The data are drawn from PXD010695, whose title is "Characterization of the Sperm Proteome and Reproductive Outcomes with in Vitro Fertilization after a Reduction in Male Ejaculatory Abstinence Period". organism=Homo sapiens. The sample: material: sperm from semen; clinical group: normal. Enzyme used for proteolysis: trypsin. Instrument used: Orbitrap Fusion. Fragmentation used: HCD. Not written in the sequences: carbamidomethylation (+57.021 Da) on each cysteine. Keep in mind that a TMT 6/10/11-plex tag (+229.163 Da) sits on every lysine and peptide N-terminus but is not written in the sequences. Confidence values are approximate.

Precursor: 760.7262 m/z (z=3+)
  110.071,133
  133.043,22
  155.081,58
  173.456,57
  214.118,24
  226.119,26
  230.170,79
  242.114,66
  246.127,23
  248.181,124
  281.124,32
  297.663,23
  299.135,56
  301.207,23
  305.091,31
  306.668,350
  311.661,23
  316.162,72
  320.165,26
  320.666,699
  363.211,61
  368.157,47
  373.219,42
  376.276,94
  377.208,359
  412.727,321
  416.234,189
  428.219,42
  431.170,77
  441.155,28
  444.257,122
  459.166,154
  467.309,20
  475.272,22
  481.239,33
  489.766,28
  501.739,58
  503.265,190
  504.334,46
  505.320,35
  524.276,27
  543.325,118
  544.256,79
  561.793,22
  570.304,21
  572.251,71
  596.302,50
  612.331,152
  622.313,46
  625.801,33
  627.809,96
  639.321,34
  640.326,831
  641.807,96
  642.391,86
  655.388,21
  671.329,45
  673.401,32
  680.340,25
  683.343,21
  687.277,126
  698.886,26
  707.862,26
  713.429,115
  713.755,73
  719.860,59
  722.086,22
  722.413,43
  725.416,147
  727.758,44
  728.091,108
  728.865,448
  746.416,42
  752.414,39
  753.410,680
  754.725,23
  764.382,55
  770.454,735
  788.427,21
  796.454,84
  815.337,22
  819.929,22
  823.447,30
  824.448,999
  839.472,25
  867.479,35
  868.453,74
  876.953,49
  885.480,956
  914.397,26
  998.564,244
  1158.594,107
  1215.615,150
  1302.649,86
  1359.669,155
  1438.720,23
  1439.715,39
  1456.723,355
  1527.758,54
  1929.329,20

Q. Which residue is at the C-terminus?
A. It is proline (P).

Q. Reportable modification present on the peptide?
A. None.

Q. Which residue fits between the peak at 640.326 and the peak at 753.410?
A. Gap: 113.084 | Match: leucine or isoleucine (L/I) | Residue mass: 113.084

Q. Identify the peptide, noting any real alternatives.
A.
- ADSHLAPGSGCIDGAVVATRP | confident

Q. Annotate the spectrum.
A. b6 824.448 | y9 885.480 | b4 640.326 | y8 770.454 | b4 2+ 320.666 | b5 753.410 | y15 2+ 728.865 | b5 2+ 377.208 | y15 1456.723 | b6 2+ 412.727 | y10 998.564 | b3 503.265 | b2 416.234 | y14 1359.669 | int(PGSGC) 459.166 | a4 612.331 | y12 1215.615 | a5 725.416 | imm(H) 110.071 | y4 444.257 | y5 543.325 | y7 713.429 | y11 1158.594 | b11 2+ 641.807 | y6 642.391 | y13 1302.649 | a6 796.454 | intact tag 230.170 | y9-NH3 868.453 | int(PGSGCI) 572.251 | int(PGS) 242.114 | y15-H2O 2+ 719.860 | int(PG) 155.081 | int(PGSG) 299.135 | y16 2+ 764.382 | y16 1527.758 | b4-H2O 622.313 | y14-H2O 2+ 671.329 | y3 373.219 | y15-H2O 13C 1439.715 | int(SGC) 305.091 | b8 2+ 489.766 | b9-H2O 2+ 524.276 | int(APG) 226.119 | y14 2+ 680.340 | y4-NH3 2+ 214.118 | b1 301.207 | b4-H2O 2+ 311.661 | p-H2O 3+ 754.725 | y15-H2O 1438.720 | a3 475.272 | imm(C(cam)) 133.043 | b10 2+ 561.793

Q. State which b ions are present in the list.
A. b1, b2, b3, b4, b5, b6, b8, b10 and b11.

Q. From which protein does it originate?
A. RBAK downstream neighbor protein (RBAKDN, A6NC62), residues 51 to 71.